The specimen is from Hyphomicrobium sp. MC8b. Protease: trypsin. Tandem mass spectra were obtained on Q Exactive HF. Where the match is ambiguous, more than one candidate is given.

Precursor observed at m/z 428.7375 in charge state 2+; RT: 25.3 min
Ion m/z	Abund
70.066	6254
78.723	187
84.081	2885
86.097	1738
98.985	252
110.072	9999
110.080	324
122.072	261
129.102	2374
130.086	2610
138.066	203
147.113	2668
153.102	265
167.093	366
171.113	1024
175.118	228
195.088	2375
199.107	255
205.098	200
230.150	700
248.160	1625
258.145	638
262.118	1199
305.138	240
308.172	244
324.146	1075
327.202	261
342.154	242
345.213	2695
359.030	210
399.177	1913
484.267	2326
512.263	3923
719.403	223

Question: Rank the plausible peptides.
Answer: HGFGLPTK [99%]

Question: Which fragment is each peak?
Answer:
y1: 147.113
y2: 248.160
y3: 345.213
y7: 719.403
b2: 195.088
b3: 342.154
b4: 399.177
b5: 512.263
y1-H2O: 129.102
y1-NH3: 130.086
y2-H2O: 230.150
y3-H2O: 327.202
b3-H2O: 324.146
a2: 167.093
a5: 484.267
internal GL: 171.113
internal PT: 199.107
internal GF: 205.098
internal GFG: 262.118
imm P: 70.066
imm K-NH3: 84.081
imm L/I: 86.097
imm H: 110.072

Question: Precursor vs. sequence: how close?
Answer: Compared with the calculated m/z (428.7374), the error amounts to +0.2 ppm.

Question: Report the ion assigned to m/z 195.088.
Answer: The peak at m/z 195.088 is the ion b2, which here means the first 2 residues (HG), charge 1+.

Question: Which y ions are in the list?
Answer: y1, y2, y3 and y7.